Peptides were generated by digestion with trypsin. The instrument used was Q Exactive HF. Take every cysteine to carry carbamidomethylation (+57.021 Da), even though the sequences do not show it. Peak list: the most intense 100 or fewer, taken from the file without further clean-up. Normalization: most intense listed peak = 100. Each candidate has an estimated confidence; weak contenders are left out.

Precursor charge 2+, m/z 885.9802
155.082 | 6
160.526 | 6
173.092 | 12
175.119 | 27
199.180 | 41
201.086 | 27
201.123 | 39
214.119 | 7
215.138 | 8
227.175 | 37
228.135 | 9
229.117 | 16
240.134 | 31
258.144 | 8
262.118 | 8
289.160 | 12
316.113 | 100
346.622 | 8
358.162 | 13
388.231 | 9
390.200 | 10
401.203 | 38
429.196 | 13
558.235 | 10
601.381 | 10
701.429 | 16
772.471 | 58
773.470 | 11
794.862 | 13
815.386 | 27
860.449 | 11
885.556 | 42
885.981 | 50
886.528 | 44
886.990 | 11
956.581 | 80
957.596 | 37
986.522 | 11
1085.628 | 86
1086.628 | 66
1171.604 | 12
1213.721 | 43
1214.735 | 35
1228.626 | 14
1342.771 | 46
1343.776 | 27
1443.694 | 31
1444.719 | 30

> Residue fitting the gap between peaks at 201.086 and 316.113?
A gap of 115.027 fits aspartate (D), residue mass 115.027.

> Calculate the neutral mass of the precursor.
From (m/z − 1.00728) × 2 we get 1769.946 Da.

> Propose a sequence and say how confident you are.
AEDIEKEALATLVVNR [99%]

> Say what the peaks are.
175.119 [y1], 289.160 [y2], 388.231 [y3], 701.429 [y6], 772.471 [y7], 956.581 [y9], 1085.628 [y10], 1213.721 [y11], 1342.771 [y12], 201.086 [b2], 316.113 [b3], 429.196 [b4], 558.235 [b5], 815.386 [b7], 173.092 [a2], 401.203 [a4], 885.981 [prec^2], 201.123 [DI-CO internal], 214.119 [VN internal], 215.138 [TL internal], 229.117 [DI internal], 240.134 [EK-H2O internal], 258.144 [EK internal], 358.162 [EDI internal], 773.470 [y7 iso1], 1086.628 [y10 iso1], 1214.735 [y11 iso1], 1343.776 [y12 iso1]

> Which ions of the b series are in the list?
b2, b3, b4, b5 and b7.

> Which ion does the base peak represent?
m/z 316.113 is identified as b3, representing the first 3 residues (AED), charge 1+.